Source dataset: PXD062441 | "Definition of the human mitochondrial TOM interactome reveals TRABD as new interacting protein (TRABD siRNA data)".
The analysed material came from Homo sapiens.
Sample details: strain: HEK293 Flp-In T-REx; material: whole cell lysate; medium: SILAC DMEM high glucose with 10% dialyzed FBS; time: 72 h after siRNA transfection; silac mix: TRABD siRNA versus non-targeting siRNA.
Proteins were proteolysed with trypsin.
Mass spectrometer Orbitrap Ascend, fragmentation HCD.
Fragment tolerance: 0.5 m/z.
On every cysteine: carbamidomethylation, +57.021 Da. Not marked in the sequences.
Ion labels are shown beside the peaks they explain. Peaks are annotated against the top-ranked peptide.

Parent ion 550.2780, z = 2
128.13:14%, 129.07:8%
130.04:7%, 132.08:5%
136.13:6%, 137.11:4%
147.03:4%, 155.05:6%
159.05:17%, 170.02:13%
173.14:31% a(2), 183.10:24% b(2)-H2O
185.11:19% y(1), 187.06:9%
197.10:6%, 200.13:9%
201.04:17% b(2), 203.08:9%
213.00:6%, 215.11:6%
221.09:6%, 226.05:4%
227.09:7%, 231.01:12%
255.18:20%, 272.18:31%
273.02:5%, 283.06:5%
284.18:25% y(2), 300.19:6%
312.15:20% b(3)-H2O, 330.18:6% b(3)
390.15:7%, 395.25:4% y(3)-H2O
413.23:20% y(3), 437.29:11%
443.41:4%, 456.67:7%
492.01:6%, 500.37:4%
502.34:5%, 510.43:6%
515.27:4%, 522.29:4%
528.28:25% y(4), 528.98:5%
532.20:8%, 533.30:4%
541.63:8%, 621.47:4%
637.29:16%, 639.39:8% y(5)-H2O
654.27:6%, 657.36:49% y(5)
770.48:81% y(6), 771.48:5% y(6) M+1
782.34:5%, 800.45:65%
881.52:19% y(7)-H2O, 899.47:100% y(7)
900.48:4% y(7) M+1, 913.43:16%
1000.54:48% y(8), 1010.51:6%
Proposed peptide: VTELEDEVR[Label:13C(6)15N(4)] [very high]
Mods: a heavy SILAC label on R9 | Monoisotopic mass: 1098.5432 Da | Bond coverage: 8 of 8 | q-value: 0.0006 | Source protein: WD repeat-containing protein 18 (WDR18, Q9BV38) | Protein's organism: Homo sapiens